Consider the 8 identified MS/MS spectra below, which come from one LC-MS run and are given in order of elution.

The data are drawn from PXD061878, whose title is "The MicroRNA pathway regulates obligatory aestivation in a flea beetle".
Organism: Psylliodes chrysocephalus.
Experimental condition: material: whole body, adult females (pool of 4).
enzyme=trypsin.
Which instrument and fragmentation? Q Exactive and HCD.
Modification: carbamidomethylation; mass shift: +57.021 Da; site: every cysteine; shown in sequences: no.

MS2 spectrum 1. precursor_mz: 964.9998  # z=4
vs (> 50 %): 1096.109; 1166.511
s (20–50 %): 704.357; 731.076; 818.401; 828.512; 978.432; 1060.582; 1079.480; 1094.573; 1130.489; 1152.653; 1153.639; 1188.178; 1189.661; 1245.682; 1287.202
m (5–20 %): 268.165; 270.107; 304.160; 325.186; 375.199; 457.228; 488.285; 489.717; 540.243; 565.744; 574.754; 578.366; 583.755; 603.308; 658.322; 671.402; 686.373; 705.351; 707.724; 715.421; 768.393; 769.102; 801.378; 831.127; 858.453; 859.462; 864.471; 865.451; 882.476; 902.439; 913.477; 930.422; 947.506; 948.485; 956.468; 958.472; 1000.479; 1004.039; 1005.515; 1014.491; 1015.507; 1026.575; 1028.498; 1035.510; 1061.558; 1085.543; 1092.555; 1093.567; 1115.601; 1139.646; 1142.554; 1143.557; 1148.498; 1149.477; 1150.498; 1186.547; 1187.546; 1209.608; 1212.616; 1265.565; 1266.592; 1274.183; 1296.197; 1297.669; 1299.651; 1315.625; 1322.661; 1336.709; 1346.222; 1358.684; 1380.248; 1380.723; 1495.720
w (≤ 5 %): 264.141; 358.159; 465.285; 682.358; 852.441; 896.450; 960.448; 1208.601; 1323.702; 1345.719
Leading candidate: LLTHIHLPGLSSLDQMHLLALADTVSTCNTDLAER as its M+1 isotope (confidence 0.99)
Chemical formula: C166H275N47O54S2; Calculated monoisotopic mass: 3854.9659 Da; Bonds covered: 21 of 34; Order taken from the database: L1-H4, P8-H17, E34-R35
Annotated peaks: 1166.511: y10, 1096.109: b20²⁺, 978.432: y8, 1079.480: y9, 818.401: y7, 1152.653: b21²⁺, 828.512: b7, 1245.682: b23²⁺, 1287.202: b24-H2O²⁺, 731.076: b20³⁺, 1060.582: b19²⁺, 1188.178: b22²⁺, 704.357: y6, 603.308: y5, 488.285: y4, 1149.477: y10-NH3, 947.506: b17²⁺, 375.199: y3, 1004.039: b18²⁺, 864.471: b24³⁺, 1296.197: b24²⁺, 304.160: y2, 489.717: y8²⁺, 715.421: b6, 578.366: b5, 1148.498: y10-H2O, 1265.565: y11, 1336.709: b25-H2O²⁺, 1380.723: b26-NH3²⁺, 540.243: y9²⁺, 1346.222: b25²⁺ M+1, 268.165: int. LPG, 801.378: y7-NH3, 574.754: y10-H2O²⁺, 1380.248: b26-H2O²⁺, 583.755: y10²⁺, 1345.719: b25²⁺, 465.285: b4

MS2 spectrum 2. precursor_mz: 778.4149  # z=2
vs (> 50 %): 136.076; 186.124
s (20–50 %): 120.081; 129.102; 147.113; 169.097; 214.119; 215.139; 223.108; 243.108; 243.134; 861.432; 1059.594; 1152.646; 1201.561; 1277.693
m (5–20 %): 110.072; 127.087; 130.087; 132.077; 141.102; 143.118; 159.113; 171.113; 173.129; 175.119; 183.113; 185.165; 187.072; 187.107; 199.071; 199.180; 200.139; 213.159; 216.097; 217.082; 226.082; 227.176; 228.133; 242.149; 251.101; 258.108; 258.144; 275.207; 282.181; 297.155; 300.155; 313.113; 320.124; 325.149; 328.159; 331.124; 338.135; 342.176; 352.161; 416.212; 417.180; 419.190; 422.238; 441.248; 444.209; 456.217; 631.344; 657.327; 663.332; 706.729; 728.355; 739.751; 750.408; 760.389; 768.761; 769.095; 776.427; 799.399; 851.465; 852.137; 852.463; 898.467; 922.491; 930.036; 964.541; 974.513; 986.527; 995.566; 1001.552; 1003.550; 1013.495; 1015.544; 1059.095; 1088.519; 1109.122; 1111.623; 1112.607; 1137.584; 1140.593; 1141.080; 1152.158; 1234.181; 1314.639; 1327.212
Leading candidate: DTNIFITGATGFLGK as its M+1 isotope (confidence 0.90)
Chemical formula: C71H111N17O22; Calculated monoisotopic mass: 1553.8090 Da; Bonds covered: 7 of 14; Order taken from the database: D1-T2, G8-G14
Annotated peaks: 186.124: y2-H2O, 129.102: y1-H2O, 120.081: imm(F), 147.113: y1, 331.124: b3, 852.463: y9 M+1, 444.209: b4, 1111.623: y11, 130.087: y1-NH3, 851.465: y9, 964.541: y10, 313.113: b3-H2O, 187.107: y2-NH3, 416.212: a4, 750.408: y8, 199.071: b2-H2O, 217.082: b2

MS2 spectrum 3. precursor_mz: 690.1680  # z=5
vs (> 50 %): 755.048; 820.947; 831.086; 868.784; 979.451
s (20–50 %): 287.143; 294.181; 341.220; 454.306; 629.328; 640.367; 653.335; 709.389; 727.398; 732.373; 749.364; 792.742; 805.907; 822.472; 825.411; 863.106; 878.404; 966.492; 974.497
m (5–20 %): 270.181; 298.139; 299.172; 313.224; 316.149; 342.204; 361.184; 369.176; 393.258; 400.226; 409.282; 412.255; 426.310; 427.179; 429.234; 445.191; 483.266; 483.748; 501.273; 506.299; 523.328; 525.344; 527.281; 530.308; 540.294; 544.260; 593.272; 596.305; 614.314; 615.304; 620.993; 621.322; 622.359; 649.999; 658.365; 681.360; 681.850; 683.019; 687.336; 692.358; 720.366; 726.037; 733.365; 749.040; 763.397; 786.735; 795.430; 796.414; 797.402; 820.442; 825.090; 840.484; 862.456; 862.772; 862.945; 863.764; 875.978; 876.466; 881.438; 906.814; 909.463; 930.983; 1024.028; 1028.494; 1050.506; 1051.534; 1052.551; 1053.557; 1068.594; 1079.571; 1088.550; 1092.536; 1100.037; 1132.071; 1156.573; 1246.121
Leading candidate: IGVAIADSILDLSEVSHLFTGPELGNHQHVFK as its M+3 isotope (confidence 0.99)
Chemical formula: C156H243N41O47; Calculated monoisotopic mass: 3442.7885 Da; Bonds covered: 26 of 31; Order taken from the database: I1-V3, P22-E23, H29-V30, F31-K32
Annotated peaks: 831.086: y22³⁺, 755.048: y20³⁺, 868.784: y23³⁺, 727.398: b8, 792.742: y21³⁺, 709.389: b8-H2O, 294.181: y2, 341.220: b4, 974.497: y17²⁺, 966.492: y8, 822.472: b9-H2O, 805.907: y14²⁺, 454.306: b5, 653.335: y11²⁺, 640.367: b7, 732.373: y13²⁺, 681.850: y12²⁺, 930.983: y16²⁺, 840.484: b9, 862.456: y15²⁺, 1132.071: y20²⁺, 1068.594: b11, 726.037: y19³⁺, 540.294: y9²⁺, 1024.028: y18²⁺, 683.019: y18³⁺, 426.310: a5, 270.181: b3, 313.224: a4, 525.344: b6, 649.999: y17³⁺, 530.308: y4, 298.139: int. DSI-H2O, 316.149: int. DSI, 1088.550: y19²⁺, 1079.571: y9, 621.322: y16³⁺ M+1, 483.748: y8²⁺, 795.430: y6, 658.365: y5, 596.305: y10-NH3²⁺, 429.234: int. DSIL, 1246.121: y22²⁺, 622.359: b7-H2O, 342.204: int. ILD, 445.191: int. DLSE, 620.993: y16³⁺, 909.463: y7, 797.402: y14-NH3²⁺

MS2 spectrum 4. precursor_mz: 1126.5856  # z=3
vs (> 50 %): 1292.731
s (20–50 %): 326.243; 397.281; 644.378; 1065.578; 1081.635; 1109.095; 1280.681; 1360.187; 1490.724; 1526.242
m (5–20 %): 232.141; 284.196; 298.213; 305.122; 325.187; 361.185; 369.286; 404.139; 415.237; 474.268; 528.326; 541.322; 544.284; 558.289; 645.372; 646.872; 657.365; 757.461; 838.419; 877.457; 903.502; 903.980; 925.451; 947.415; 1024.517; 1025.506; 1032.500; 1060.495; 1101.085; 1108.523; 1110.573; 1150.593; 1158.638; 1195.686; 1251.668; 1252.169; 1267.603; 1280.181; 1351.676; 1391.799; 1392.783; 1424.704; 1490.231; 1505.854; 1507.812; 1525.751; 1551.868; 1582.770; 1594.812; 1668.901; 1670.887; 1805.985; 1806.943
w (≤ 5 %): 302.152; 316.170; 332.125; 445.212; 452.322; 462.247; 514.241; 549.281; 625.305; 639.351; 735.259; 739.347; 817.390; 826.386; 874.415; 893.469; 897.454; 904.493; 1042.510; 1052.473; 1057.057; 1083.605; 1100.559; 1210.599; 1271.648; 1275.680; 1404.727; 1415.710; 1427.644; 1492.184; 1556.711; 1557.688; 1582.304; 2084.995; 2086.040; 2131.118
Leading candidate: VLLAMECGWVSPNIHYNVPNPNLLGIIEGR as its M+2 isotope (confidence 0.99)
Chemical formula: C152H239N41O42S2; Calculated monoisotopic mass: 3374.7268 Da; Bonds covered: 22 of 29; Order taken from the database: V1-L2, P12-I14, P21-L23, G25-I26, G29-R30
Annotated peaks: 1292.731: y12, 1109.095: y20²⁺, 1280.681: y23²⁺ M+1, 326.243: b3, 1490.724: y26²⁺ M+1, 1081.635: y10, 1065.578: y19²⁺, 1526.242: y27²⁺ M+1, 397.281: b4, 1360.187: y24²⁺, 644.378: y6, 1158.638: y21²⁺, 1280.181: y23²⁺, 1424.704: y25²⁺, 1505.854: y14, 1668.901: y15, 1252.169: y22²⁺ M+1, 1805.985: y16, 474.268: y4, 232.141: y2, 757.461: y7, 1391.799: y13, 1490.231: y26²⁺, 646.872: y12²⁺, 1525.751: y27²⁺, 657.365: b6, 903.502: y16²⁺, 361.185: y3, 1060.495: b9, 1251.668: y22²⁺, 528.326: b5, 298.213: int. LLA, 1195.686: y11, 541.322: y10²⁺, 284.196: int. LLG, 404.139: int. CGW, 325.187: int. PNI, 1351.676: y24-NH3²⁺, 369.286: a4, 1032.500: a9, 639.351: b6-H2O, 625.305: int. PNIHY, 514.241: int. HYNV, 445.212: int. LAME, 1042.510: b18²⁺, 1415.710: y25-H2O²⁺, 874.415: b8, 462.247: int. PNIH, 1057.057: y19-NH3²⁺, 316.170: int. LAM, 1271.648: y23-NH3²⁺, 817.390: b7, 1582.304: y28²⁺

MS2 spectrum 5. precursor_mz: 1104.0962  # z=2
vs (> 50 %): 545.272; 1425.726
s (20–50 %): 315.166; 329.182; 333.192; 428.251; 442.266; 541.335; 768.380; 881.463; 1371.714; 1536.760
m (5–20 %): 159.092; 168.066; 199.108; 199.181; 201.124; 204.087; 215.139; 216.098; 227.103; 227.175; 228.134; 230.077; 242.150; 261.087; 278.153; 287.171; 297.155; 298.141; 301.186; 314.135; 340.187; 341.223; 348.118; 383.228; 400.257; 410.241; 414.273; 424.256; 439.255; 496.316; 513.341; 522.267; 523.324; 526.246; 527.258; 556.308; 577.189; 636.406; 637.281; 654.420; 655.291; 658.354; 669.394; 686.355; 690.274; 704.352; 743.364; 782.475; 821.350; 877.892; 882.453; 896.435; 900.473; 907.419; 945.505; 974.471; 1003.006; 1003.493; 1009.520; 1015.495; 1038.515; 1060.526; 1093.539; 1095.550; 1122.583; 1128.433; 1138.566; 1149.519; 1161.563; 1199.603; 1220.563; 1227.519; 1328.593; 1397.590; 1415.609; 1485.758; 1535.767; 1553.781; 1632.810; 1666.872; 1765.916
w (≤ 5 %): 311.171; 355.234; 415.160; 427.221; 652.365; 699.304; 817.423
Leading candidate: ILSGAVIQPEALDELIPDWK (confidence 0.99)
Chemical formula: C102H163N23O31; Calculated monoisotopic mass: 2206.1885 Da; Bonds covered: 10 of 19; Order taken from the database: S3-A5, P9-L12, E14-L15, P17-D18, W19-K20
Annotated peaks: 545.272: y4, 1425.726: y12, 541.335: b6, 333.192: y2, 315.166: int. SGAV, 768.380: y13-H2O²⁺, 442.266: b5, 329.182: int. LSGA, 1536.760: y13-NH3, 1666.872: y14, 227.103: int. PE, 513.341: a6, 654.420: b7, 1553.781: y13, 523.324: b6-H2O, 216.098: int. SGA, 658.354: y5, 782.475: b8, 228.134: int. GAV, 199.181: a2, 414.273: a5, 201.124: int. LS, 227.175: b2, 1015.495: y8, 439.255: int. LIPD, 242.150: int. IQ, 298.141: int. PEA, 199.108: int. PE-CO, 655.291: int. PEALDE, 636.406: b7-H2O, 159.092: imm(W), 527.258: y4-H2O, 900.473: y7, 1765.916: y15, 704.352: y12-H2O²⁺, 1535.767: y13-H2O, 424.256: b5-H2O

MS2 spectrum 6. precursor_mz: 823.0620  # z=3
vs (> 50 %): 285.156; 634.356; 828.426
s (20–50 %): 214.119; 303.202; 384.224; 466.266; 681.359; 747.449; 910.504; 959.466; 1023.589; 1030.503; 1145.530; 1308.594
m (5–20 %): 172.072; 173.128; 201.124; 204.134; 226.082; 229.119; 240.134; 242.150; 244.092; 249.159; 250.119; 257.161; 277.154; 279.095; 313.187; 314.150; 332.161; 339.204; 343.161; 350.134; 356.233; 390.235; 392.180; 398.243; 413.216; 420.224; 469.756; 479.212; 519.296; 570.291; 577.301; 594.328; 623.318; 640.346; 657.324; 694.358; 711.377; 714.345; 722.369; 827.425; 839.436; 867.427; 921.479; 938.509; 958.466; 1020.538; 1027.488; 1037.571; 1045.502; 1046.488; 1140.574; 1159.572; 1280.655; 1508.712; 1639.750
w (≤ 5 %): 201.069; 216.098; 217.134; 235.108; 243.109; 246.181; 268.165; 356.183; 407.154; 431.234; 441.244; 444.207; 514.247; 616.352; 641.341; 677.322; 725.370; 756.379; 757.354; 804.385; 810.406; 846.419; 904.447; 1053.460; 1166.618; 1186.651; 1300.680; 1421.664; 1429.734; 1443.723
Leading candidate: AAAAVGQ[Deamidated]SGLMSLYDAMFSQYGVK as its M+1 isotope (confidence 0.90)
Chemical formula: C109H168N26O35S2; Calculated monoisotopic mass: 2465.1607 Da; Bonds covered: 20 of 23; Order taken from the database: V23-K24
Annotated peaks: 285.156: b4, 828.426: y7, 681.359: y6, 959.466: y8, 1145.530: y10, 214.119: b3, 1308.594: y11, 384.224: b5, 303.202: y3, 1030.503: y9, 466.266: y4, 827.425: b10, 313.187: int. AAAV, 1027.488: b12-H2O, 257.161: a4, 279.095: int. YD, 249.159: int. LY-CO, 350.134: int. YDA, 594.328: y5, 1508.712: y13, 277.154: int. LY, 570.291: b7, 958.466: b11, 1045.502: b12, 173.128: int. SL-CO, 714.345: b9, 201.124: int. SL, 479.212: int. SLYD, 242.150: int. AAV, 577.301: y5-NH3, 1140.574: b13-H2O, 392.180: int. LYD, 657.324: b8, 1639.750: y14, 216.098: int. SQ, 441.244: b6, 810.406: b10-NH3, 246.181: y2, 235.108: int. FS

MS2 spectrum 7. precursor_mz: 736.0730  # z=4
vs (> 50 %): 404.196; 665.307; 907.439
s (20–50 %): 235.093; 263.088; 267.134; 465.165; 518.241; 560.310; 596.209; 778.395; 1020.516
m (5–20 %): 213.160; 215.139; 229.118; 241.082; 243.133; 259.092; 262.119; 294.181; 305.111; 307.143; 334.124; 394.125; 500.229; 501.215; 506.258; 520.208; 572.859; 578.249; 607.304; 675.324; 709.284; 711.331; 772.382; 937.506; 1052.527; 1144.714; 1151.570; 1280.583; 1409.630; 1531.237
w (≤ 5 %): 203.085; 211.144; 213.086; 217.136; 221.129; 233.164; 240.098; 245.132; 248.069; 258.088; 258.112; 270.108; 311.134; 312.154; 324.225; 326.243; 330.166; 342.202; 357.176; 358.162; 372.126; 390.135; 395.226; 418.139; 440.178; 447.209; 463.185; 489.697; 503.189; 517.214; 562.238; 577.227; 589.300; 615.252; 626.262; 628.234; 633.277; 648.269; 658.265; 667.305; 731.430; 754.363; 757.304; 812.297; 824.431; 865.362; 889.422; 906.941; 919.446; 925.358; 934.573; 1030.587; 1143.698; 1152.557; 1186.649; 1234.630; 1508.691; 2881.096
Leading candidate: MMMAMIDTACSSTVEEMLEIFNPCK as its M+2 isotope (confidence 0.99)
Chemical formula: C121H199N29O41S7; Calculated monoisotopic mass: 2938.2423 Da; Bonds covered: 17 of 24; Order taken from the database: D7-T8, A9-T13, C24-K25
Annotated peaks: 404.196: y3, 665.307: y5, 907.439: y7, 518.241: y4, 778.395: y6, 596.209: b5, 263.088: b2, 1020.516: y8, 465.165: b4, 235.093: a2, 709.284: b6, 394.125: b3, 334.124: int. MMA, 1409.630: y11, 229.118: int. ID, 307.143: y2, 259.092: int. EE, 243.133: int. LE, 1280.583: y10, 215.139: int. LE-CO, 241.082: int. EE-H2O, 500.229: y4-H2O, 1151.570: y9, 262.119: int. FN, 501.215: y4-NH3, 358.162: int. VEE, 312.154: int. IDT-H2O, 245.132: int. MI, 217.136: int. MI-CO, 203.085: int. MA, 248.069: int. CS, 447.209: int. MAMI, 925.358: b8, 330.166: int. IDT, 889.422: y7-H2O, 1508.691: y12, 648.269: y5-NH3, 390.135: int. EEM

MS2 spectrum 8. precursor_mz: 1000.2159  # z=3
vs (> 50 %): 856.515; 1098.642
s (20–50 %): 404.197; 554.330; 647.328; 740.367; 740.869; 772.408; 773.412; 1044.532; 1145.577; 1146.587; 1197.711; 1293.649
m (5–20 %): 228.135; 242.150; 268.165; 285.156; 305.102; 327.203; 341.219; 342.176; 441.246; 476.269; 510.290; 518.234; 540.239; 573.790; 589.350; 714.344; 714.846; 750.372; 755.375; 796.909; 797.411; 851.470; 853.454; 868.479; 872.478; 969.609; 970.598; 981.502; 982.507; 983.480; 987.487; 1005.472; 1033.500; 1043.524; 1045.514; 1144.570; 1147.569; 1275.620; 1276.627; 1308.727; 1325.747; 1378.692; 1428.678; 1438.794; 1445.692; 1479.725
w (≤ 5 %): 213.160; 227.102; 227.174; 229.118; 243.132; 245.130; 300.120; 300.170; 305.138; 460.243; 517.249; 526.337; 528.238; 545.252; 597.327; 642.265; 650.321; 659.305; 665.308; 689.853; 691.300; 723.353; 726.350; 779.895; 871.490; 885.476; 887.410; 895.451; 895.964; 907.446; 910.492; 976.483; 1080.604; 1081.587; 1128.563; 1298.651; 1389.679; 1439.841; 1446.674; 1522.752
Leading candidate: VINNINSIMTDTEILQVELPGIIESLK as its M+2 isotope (confidence 0.98)
Chemical formula: C132H226N32O44S; Calculated monoisotopic mass: 2995.6151 Da; Bonds covered: 12 of 26; Order taken from the database: V1-I2, N6-I8, M9-E13, I14-Q16, P20-I22, E24-K27
Annotated peaks: 856.515: y8, 1098.642: y10, 1197.711: y11, 554.330: b5, 969.609: y9, 982.507: b9-NH3, 441.246: b4, 868.479: b8, 342.176: int. INN, 1308.727: y12-NH3, 1428.678: b13-NH3, 589.350: y5, 476.269: y4, 327.203: b3, 851.470: b8-NH3, 268.165: int. LPG, 510.290: int. PGIIE, 341.219: int. LQV, 1445.692: b13, 213.160: b2, 597.327: int. PGIIES, 1298.651: b12-H2O, 526.337: a5